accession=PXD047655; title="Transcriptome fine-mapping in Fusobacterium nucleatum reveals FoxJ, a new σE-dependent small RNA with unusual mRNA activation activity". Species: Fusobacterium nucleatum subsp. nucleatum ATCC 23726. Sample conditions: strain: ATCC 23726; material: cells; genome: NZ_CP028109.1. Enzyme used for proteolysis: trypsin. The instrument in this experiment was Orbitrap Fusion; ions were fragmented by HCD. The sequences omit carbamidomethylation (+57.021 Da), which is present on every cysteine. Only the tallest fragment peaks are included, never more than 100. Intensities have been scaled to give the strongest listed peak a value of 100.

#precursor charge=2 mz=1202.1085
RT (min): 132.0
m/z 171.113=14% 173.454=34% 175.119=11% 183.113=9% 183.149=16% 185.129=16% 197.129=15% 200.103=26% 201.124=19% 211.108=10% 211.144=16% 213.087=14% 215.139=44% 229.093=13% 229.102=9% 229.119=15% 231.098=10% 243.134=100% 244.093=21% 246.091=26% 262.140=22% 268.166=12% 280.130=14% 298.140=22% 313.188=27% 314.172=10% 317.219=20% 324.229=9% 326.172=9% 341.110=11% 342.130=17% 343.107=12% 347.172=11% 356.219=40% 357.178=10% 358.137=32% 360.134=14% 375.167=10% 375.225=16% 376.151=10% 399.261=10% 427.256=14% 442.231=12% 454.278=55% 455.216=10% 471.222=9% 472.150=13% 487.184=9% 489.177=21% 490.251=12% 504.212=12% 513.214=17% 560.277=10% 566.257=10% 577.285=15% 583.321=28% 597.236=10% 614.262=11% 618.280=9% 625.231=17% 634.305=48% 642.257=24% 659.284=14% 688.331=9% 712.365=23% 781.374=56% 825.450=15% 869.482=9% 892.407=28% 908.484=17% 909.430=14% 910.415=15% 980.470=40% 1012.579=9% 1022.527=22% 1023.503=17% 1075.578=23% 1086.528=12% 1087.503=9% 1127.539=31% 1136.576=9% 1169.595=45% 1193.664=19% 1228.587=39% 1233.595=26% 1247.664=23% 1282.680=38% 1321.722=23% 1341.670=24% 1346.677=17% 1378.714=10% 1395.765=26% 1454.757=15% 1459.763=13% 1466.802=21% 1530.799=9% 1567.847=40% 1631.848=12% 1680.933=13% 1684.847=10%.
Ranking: {"GIMNNEITALIFNM[+15.9949]LEEHGIK": "99%"}
PTMs: oxidation on M14; Chemical formula: C105H171N27O33S2; Precursor mass error: +2.1 ppm; Matched intensity: 27%; Bond coverage: 13 of 20; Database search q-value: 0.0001; Taxon: Fusobacterium nucleatum; Stretches of unproven order: G1-I2, M3-E6, N13-M14, G19-K21
Annotation:
m/z 171.113: b2
m/z 317.219: y3
m/z 454.278: y4
m/z 513.214: b5-NH3
m/z 583.321: y5
m/z 642.257: b6-NH3
m/z 659.284: b6
m/z 712.365: y6
m/z 825.450: y7
m/z 908.484: y8-CH4SO
m/z 1022.527: y9-CH4SO
m/z 1086.528: y9
m/z 1169.595: y10-CH4SO
m/z 1233.595: y10
m/z 1282.680: y11-CH4SO
m/z 1346.677: y11
m/z 1395.765: y12-CH4SO
m/z 1459.763: y12
m/z 1466.802: y13-CH4SO
m/z 1530.799: y13
m/z 1567.847: y14-CH4SO
m/z 1631.848: y14
m/z 1680.933: y15-CH4SO
Probably mixed in: LELAQYTELLTFAQFGSDLDK [z=2] - b2 243.134, y2 262.140, b3 356.219, y3 375.225, b4 427.256, y4 490.251, y5 577.285, y6 634.305, y7 781.374, y8 909.430, y9 980.470, y10 1127.539, y11 1228.587, y12 1341.670, y13 1454.757, y15 1684.847